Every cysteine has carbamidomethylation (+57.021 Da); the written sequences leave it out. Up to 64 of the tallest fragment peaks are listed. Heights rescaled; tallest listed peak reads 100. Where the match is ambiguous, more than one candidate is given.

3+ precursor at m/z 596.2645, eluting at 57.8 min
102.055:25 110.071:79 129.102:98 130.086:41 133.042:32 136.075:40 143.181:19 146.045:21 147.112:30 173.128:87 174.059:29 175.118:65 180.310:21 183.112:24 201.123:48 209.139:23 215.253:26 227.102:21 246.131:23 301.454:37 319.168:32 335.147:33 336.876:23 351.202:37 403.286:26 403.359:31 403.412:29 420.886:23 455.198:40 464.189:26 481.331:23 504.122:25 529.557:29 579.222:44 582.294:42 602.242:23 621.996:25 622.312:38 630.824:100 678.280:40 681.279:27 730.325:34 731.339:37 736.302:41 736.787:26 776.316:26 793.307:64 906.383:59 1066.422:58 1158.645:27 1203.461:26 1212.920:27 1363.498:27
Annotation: {"173.128": "a_2", "110.071": "imm. H", "175.118": "y_1", "793.307": "y_6", "906.383": "y_7", "1066.422": "y_8", "201.123": "b_2", "579.222": "y_4", "736.302": "y_12-H2O++", "678.280": "y_5", "335.147": "y_2", "133.042": "imm. C(cam)", "529.557": "y_13+++", "681.279": "y_11++", "464.189": "y_3", "736.787": "y_12-NH3++", "1203.461": "y_9", "102.055": "imm. E", "183.112": "b_2-H2O", "602.242": "y_9++"}
Plausible peptides:
#1 LSPQGTHCLDVDECR (high, 99%)
Mods: only the fixed ones
Molecular formula: C71H115N23O27S2
Calculated mass: 1785.7774 Da
Error: -3.2 ppm
Share of listed intensity explained: 44%
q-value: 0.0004
Order taken from the database: L1-S2, P3-Q4, G5-T6

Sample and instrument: The sample comes from Sus scrofa domesticus. Digestion enzyme: trypsin. Acquisition details: instrument Q Exactive HF, fragmentation HCD.